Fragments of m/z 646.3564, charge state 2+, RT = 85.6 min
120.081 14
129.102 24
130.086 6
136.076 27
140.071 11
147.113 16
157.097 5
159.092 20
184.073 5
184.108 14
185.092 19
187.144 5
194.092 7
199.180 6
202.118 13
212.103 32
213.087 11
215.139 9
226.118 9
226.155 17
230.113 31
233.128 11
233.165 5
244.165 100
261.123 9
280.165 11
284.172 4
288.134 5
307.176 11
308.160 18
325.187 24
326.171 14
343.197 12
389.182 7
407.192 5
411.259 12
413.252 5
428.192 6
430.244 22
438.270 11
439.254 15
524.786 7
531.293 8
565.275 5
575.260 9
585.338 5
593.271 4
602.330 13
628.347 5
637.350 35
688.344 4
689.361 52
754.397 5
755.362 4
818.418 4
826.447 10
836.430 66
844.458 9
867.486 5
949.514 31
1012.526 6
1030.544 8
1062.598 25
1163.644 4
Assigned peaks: 147.113 -> y1 | 244.165 -> y2 | 430.244 -> y3 | 531.293 -> y4 | 602.330 -> y5 | 689.361 -> y6 | 836.430 -> y7 | 949.514 -> y8 | 1062.598 -> y9 | 1163.644 -> y10 | 230.113 -> b2 | 343.197 -> b3 | 129.102 -> y1-H2O | 130.086 -> y1-NH3 | 226.155 -> y2-H2O | 818.418 -> y7-H2O | 212.103 -> b2-H2O | 213.087 -> b2-NH3 | 325.187 -> b3-H2O | 326.171 -> b3-NH3 | 438.270 -> b4-H2O | 439.254 -> b4-NH3 | 585.338 -> b5-H2O | 844.458 -> b8-H2O | 1030.544 -> b9-H2O | 202.118 -> a2 | 637.350 -> p-H2O^2+ | 187.144 -> int(TL-CO) | 215.139 -> int(TL) | 288.134 -> int(TW) | 407.192 -> int(FSAT) | 120.081 -> imm F | 159.092 -> imm W
Ranking:
1) QTLLFSATWPK, near certain, 99%
Modifications: none | Chemical formula: C62H94N14O16 | Theoretical neutral mass: 1290.6972 Da | Precursor error: +0.8 ppm | Backbone bonds with an ion: 10 of 10 | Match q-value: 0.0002 | Source protein: ATP-dependent RNA helicase DBP2-A (A0A0F7SPJ4)

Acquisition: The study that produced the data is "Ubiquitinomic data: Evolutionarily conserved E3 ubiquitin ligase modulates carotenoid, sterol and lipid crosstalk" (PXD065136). Sample organism: Phaffia rhodozyma. Proteins were digested with trypsin. Mass spectrometer Q Exactive HF-X, fragmentation HCD.